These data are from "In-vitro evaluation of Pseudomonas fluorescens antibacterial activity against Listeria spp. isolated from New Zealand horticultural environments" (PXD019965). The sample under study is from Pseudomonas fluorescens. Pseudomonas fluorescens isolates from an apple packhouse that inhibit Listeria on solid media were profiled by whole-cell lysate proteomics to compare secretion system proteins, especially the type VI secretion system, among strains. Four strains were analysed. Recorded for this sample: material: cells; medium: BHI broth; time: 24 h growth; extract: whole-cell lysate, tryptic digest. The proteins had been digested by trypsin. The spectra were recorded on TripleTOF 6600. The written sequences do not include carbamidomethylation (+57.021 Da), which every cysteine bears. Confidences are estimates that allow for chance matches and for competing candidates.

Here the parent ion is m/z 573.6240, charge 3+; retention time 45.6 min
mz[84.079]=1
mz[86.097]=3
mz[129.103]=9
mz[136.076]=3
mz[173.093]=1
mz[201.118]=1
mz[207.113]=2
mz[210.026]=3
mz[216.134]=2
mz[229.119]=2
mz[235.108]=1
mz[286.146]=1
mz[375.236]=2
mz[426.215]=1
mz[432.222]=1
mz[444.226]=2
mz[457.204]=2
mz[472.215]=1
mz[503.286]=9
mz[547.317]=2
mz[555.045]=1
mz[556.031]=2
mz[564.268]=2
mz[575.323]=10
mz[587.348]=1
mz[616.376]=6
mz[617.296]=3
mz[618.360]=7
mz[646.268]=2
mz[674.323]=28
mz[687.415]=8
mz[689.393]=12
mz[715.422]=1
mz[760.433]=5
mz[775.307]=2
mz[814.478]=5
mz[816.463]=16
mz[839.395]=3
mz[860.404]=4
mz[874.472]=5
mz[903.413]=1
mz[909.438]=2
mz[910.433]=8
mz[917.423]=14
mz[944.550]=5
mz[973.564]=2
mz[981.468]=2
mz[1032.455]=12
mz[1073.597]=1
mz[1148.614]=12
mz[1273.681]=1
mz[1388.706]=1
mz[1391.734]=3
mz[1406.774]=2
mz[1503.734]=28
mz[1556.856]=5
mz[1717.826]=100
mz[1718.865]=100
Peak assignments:
- 375.236: y3+ +SLR
- 503.286: y4+ +Q
- 616.376: y5+ +I
- 687.415: y6+ +A
- 816.463: y7+ +E
- 944.550: y8+ +K
- 1073.597: y9+ +E
- 1273.681: y11+ +AE
- 1388.706: y12+ +D
- 1503.734: y13+ +D
- 216.134: b2+ +SK
- 646.268: b6+
- 775.307: b7+ +E
- 903.413: b8+ +K
- 1032.455: b9+ +E
- 1718.865: p+
- 86.097: imm(L/I)
Proposed sequence: SKDDAEEKEAIQSLR [0.99]
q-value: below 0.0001
Source protein: 30S ribosomal protein S1 (rpsA, A0A5E6SFB1)
Position in protein: 523-537
Taxon: Pseudomonas fluorescens
Order taken from the database: S1-K2, A5-E6, S13-R15
Another precursor seems to contribute: IDGWGNADAAR [z=2] - b2+ 229.119, y4+ 432.222, y7+ 674.323, y8+ 860.404, y9+ 917.423